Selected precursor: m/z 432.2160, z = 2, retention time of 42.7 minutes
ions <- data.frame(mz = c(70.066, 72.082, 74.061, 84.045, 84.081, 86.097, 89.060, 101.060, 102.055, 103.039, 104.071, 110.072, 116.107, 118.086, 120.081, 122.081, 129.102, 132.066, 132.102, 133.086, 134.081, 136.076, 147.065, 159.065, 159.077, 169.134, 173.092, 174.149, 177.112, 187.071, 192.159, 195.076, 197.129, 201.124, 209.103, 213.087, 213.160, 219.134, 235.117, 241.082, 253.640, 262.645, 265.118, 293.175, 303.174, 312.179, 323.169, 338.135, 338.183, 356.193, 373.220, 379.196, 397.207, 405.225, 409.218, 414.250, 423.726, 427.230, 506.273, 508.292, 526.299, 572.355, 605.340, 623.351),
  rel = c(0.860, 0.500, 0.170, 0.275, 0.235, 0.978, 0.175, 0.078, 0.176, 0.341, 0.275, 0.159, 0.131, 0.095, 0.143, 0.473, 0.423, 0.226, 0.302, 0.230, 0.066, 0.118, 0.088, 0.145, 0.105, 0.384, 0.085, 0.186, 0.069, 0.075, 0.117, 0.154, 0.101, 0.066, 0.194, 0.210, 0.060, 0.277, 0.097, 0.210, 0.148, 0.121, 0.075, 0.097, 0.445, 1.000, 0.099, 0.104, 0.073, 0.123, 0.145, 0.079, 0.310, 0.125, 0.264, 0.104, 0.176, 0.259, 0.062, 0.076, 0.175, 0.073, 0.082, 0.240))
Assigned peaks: y1 +V (118.086) | y2 +T (219.134) | y3 +H (356.193) | y4 +A (427.230) | y5 +V (526.299) | y6 +P (623.351) | y6++ (312.179) | b2 +(-17.03)-QE (241.082) | b3 +P (338.135) | y2-H2O (201.124) | y3-H2O (338.183) | y4-H2O (409.218) | y5-H2O (508.292) | y6-H2O (605.340) | y6-H2O++ (303.174) | a1 (84.045) | a2 (213.087) | int(PV-CO) (169.134) | int(PV) (197.129) | int(AH) (209.103) | int(EPVA) (397.207) | int(PVAH) (405.225) | int(PVAHT) (506.273) | imm(P) (70.066) | imm(V) (72.082) | imm(T) (74.061) | imm(E) (102.055) | imm(H) (110.072)
ID: (-17.03)-QEPVAHTV [99%]
Elemental formula: C38H58N10O13 | Explained intensity: 52% | Cleavages seen: 6 of 7 | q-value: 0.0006 | Protein match: SAM and SH3 domain-containing protein 3 (SASH3, O75995) | Taxon: Homo sapiens

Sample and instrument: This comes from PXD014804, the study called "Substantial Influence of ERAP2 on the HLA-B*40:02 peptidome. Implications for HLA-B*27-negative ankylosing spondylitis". Taxonomy: Homo sapiens. Recorded for this sample: strain: HMy2.C1R transfected with HLA-B*40:02; material: B lymphoblastoid cells; extract: HLA class I-bound peptides (W6/32 immunoaffinity, acid elution). Prep note: protease digestion skipped. The peptide ions were fragmented by HCD; the mass spectrometer was Q Exactive.